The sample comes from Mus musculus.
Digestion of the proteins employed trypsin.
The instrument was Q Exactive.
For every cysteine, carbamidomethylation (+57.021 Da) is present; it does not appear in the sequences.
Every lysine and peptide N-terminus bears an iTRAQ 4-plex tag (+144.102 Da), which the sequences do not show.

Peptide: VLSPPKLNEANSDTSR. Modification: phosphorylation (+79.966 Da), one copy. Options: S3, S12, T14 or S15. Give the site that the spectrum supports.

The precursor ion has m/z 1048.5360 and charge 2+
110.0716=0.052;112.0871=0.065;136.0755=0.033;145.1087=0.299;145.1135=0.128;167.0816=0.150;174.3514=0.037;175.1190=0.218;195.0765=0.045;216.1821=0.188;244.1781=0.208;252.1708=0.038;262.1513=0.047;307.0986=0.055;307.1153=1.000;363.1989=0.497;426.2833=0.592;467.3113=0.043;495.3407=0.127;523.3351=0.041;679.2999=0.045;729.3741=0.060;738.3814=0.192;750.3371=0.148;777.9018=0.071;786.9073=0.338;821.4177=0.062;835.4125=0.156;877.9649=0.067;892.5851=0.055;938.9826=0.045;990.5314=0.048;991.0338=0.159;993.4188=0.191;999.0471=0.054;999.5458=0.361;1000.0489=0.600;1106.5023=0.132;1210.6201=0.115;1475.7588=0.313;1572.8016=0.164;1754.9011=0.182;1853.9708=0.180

So it is S3: VLS[Phospho]PPKLNEANSDTSR. Ion(s) y12^2 at 738.3814, y13^2 at 786.9073 and y12 at 1475.7588: match for S3, no match for S12. y3 at 363.1989, y13^2 at 786.9073 and y12 at 1475.7588 can be explained by S3 but not by T14. Modification at S3 explains y3 at 363.1989, y13^2 at 786.9073 and y12 at 1475.7588; modification at S15 does not.

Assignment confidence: 0.99
Assignments: immonium R-17 112.0871, tag ion 145.1087, y1 175.1190, a1 216.1821, b1 244.1781, y2 262.1513, y3 363.1989, b3-98 426.2833, internal PPK 467.3113, b4-98 523.3351, y6 679.2999, y12-18^2 729.3741, y12^2 738.3814, y7 750.3371, y13-18^2 777.9018, y13^2 786.9073, y14-98^2 821.4177, y15-98^2 877.9649, b6-98 892.5851, y9 993.4188, precursor-98^2 999.5458, precursor-98^2 isotope 1000.0489, y10 1106.5023, y12 1475.7588, y13 1572.8016, y15-98 1754.9011